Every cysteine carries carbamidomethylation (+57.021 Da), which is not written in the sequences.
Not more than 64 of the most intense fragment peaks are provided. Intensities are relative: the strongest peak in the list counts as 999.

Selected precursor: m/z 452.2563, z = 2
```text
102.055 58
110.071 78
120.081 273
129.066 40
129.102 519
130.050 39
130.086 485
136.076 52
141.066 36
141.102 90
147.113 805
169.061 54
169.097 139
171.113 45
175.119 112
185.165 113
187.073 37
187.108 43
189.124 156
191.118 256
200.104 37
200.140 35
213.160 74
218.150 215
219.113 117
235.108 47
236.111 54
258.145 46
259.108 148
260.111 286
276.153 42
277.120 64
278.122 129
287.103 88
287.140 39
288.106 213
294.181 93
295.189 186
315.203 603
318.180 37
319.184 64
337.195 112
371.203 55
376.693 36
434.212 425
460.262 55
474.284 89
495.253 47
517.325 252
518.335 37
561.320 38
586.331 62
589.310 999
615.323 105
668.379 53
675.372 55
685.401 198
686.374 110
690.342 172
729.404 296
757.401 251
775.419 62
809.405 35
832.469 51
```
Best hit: AFVRDPAK
How sure: firm
Alternative assignments: n/a
Modifications: none
Molecular formula: C41H66N12O11
Theoretical neutral mass: 902.4974 Da
Precursor error: +0.7 ppm
Matched intensity: 58%
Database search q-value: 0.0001
Source protein: NAD(P)-binding domain-containing protein (A0A8R2R8H8)
Species: Bombyx mori
Residues whose order the peaks leave open: none
Ions assigned:
- 589.310: b(5)+
- 147.113: y(1)+
- 315.203: y(3)+
- 129.102: y(1)-H2O+
- 130.086: y(1)-NH3+
- 729.404: a(7)+
- 120.081: Imm-F
- 191.118: a(2)+
- 757.401: b(7)+
- 218.150: y(2)+
- 685.401: y(6)+
- 169.097: internal PA
- 219.113: b(2)+
- 141.102: internal PA-CO
- 474.284: b(4)+
- 586.331: y(5)+
- 371.203: internal VRD
- 668.379: y(6)-NH3+
- 832.469: y(7)+
- 318.180: b(3)+
- 200.140: y(2)-H2O+

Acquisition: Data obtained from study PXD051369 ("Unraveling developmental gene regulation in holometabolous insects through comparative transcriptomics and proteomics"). Sampled organism(s): Bombyx mori. Conditions of this sample: material: whole animal; time: egg, freshly laid (white); stage: egg. The peptides come from proteins digested with trypsin. Instrument used: Orbitrap Exploris 480. Fragmentation used: HCD.